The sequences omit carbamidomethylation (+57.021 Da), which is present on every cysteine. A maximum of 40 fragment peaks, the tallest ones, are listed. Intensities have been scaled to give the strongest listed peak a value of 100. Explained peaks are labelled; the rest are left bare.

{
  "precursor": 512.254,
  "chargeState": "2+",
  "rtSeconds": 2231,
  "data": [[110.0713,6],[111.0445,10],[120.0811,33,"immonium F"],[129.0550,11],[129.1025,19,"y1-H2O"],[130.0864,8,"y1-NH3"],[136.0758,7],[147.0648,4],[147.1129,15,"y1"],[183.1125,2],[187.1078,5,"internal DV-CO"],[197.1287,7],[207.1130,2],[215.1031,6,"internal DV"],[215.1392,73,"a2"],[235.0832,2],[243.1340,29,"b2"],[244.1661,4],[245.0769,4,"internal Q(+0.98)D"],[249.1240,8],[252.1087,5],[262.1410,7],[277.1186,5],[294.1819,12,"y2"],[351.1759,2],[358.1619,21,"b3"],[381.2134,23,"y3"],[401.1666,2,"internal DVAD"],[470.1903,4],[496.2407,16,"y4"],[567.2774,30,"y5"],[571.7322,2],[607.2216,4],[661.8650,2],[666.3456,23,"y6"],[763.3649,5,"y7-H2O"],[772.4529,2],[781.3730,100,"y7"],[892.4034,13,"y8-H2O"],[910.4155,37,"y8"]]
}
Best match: LQ(+0.98)DVADSFK, high
Modifications: deamidation on Q2; Chemical formula: C45H70N10O17; Monoisotopic mass: 1022.4920 Da; Share of listed intensity explained: 82%; Bonds covered: 8 of 8

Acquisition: Source organism: Homo sapiens. Proteolytic enzyme: trypsin. The fragments were produced by HCD.